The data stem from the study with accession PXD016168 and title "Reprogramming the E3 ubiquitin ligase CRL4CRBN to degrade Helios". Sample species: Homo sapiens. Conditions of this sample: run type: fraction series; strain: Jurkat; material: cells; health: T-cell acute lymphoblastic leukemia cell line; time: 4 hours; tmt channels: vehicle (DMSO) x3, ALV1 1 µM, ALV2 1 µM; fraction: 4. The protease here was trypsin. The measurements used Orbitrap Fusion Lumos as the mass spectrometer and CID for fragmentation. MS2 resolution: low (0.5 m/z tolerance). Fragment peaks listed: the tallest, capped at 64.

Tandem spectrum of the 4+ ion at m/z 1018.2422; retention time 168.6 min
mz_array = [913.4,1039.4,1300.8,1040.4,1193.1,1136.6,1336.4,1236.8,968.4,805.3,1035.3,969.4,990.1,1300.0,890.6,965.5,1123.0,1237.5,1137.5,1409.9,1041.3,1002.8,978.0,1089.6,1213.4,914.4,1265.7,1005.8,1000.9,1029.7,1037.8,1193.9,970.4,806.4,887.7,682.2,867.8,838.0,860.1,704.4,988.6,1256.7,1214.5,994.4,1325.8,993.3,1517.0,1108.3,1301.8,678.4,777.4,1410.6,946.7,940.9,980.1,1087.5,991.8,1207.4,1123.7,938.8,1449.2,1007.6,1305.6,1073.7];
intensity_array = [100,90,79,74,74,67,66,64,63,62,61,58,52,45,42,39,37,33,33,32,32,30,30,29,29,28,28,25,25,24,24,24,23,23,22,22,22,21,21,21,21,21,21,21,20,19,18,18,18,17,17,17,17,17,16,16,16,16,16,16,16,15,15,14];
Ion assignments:
  704.4 y6
  805.3 y7
  806.4 y7 isotope
  913.4 b13++
  968.4 y8
  994.4 b6
  1005.8 b15++
  1039.4 y9
  1040.4 y9 isotope
  1123.0 y21++
  1136.6 b17++
  1193.1 b18++
  1236.8 b19++
  1300.0 y24++
  1300.8 b21++
  1336.4 b22++
  1409.9 b23++
Suggested sequence: (+229.16)-Q(+0.98)FC(+57.02)QTVGYPC(+57.02)VVRPSYVLSGAAM(+15.99)NVAYTDGDLER 50% / (+229.16)-QFC(+57.02)Q(+0.98)TVGYPC(+57.02)VVRPSYVLSGAAM(+15.99)NVAYTDGDLER 40%
Positional isomers that this scan does not fully resolve.
Measured neutral mass: 4068.940 Da